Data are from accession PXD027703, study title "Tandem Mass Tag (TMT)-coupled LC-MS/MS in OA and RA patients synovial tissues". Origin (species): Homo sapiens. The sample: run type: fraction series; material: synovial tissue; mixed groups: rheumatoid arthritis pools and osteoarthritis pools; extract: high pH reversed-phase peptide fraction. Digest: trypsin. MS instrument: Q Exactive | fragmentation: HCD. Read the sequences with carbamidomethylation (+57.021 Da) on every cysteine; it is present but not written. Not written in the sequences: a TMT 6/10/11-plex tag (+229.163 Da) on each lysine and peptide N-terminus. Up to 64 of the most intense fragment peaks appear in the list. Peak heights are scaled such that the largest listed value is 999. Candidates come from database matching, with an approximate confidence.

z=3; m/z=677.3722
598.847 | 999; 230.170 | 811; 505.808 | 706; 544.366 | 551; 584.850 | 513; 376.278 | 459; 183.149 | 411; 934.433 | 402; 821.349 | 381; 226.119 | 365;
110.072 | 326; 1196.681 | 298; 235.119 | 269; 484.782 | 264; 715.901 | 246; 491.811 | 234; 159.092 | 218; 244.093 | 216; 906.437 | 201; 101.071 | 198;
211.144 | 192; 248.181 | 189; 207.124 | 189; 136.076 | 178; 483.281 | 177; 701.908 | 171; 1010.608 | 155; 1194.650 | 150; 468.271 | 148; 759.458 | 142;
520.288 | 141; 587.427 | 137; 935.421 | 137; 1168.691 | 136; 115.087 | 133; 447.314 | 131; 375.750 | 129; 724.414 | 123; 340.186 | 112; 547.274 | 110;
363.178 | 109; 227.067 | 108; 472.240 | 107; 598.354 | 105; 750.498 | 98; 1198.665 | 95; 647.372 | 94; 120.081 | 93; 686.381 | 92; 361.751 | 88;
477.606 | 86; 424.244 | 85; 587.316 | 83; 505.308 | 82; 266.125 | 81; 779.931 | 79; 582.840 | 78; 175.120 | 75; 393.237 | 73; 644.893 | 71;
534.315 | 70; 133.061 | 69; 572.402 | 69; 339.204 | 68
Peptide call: KYPYWPHQPIEN (0.98)
Formula: C92[13C]8H142N20[15N]2O23 | Calculated monoisotopic mass: 2029.0827 Da | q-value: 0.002 | Protein match: ATP synthase peripheral stalk subunit d, mitochondrial (ATP5PD, O75947) | Precursor neutral mass: 2029.095 Da | Termini: one end was not made by the enzyme
What each peak is: y1 at 133.06, y4 at 472.24, b1 at 587.43, b2 at 750.50, b2 2+ at 375.75, b4 at 1010.61, b4 2+ at 505.81, b5 at 1196.68, b5 2+ at 598.85, b6 2+ at 647.37, b7 2+ at 715.90, b8 2+ at 779.93, y2-H2O at 244.09, a5 at 1168.69, QPI internal at 339.20, PIE internal at 340.19, PHQ internal at 363.18, Q immonium at 101.07, H immonium at 110.07, Y immonium at 136.08, W immonium at 159.09, cleaved tag at 230.17